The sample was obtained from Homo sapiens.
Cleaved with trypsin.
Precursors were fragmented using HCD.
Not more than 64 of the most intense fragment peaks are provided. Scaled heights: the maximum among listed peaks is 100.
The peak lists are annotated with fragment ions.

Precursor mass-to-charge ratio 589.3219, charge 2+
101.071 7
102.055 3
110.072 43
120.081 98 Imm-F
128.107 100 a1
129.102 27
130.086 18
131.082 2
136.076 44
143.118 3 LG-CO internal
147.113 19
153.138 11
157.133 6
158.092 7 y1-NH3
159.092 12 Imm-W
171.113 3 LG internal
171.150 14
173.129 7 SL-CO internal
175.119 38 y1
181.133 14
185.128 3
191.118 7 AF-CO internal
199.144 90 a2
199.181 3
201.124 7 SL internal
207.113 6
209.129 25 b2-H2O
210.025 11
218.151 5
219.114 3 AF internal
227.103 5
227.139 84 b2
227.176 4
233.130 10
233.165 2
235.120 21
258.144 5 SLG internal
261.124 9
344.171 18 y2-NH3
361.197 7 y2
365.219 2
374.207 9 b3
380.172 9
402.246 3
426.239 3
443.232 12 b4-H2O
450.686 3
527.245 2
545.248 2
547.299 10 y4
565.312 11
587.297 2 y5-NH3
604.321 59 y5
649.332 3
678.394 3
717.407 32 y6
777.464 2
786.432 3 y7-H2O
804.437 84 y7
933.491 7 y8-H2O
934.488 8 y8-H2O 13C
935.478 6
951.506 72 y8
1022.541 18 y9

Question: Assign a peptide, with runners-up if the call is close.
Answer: (ac)-LAFSLGSVWR [very high]